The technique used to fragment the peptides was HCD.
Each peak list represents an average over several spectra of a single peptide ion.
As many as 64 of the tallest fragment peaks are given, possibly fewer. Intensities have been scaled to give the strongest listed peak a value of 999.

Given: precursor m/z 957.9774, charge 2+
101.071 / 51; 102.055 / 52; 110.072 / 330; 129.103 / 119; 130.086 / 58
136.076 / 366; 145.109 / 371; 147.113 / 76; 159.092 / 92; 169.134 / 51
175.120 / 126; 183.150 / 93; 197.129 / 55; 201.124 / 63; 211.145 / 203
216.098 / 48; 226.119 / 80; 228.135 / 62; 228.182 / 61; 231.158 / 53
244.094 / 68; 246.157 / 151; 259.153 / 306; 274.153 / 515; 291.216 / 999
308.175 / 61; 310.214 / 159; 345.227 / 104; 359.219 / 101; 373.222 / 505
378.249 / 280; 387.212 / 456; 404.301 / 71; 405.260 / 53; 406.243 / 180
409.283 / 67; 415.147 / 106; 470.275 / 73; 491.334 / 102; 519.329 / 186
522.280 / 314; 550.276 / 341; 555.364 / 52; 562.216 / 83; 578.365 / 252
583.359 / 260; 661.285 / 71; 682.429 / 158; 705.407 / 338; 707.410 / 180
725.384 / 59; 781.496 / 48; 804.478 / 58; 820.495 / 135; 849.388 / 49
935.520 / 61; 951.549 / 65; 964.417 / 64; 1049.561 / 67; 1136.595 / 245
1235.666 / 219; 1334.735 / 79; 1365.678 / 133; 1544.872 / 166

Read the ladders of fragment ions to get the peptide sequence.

The precursor appears at m/z 957.9774 with charge 2+; its neutral mass is 1913.940 Da.

y ladder, read from the C-terminal end, beginning with water plus a proton (19.018):
y1 291.216: +272.198 = K(+144.10)
y2 406.243: +115.027 = D
y3 519.329: +113.086 = L/I
y4 705.407: +186.078 = W
y5 804.478: +99.071 = V
y6 951.549: +147.071 = F
y(n) 1365.678: +414.129 = residues not identified by this step
Gap from the last y ion to MH+: 549.27 = residues not identified by this step

b ions, from the N-terminus, starting at a proton (1.007):
b1 259.153: +258.146 = N with the terminal +144.10
b2 387.212: +128.059 = Q
b3 550.276: +163.064 = Y
b(n) 849.388: +299.112 = residues not identified by this step
b(n) 964.417: +115.029 = D

Reading, N- to C-terminus: [iTRAQ4plex]-NQY<299.112>DFVWLDK[iTRAQ4plex] (unresolved stretches are given as masses). L is written for L/I.

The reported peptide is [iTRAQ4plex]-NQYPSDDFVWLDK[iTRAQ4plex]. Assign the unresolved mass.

- PSD: calculated 299.112, observed 299.112
Total: 1913.940 Da calculated, 1913.940 Da from the precursor.

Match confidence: 99%
Annotation: {"101.071": "imm Q", "136.076": "imm Y", "145.109": "intact tag", "159.092": "imm W", "231.158": "a1", "259.153": "b1", "291.216": "y1", "359.219": "a2", "387.212": "b2", "406.243": "y2", "415.147": "internal PSDD", "519.329": "y3", "522.280": "a3", "550.276": "b3", "562.216": "internal PSDDF", "661.285": "internal PSDDFV", "705.407": "y4", "804.478": "y5", "849.388": "b6", "951.549": "y6", "964.417": "b7", "1365.678": "y10"}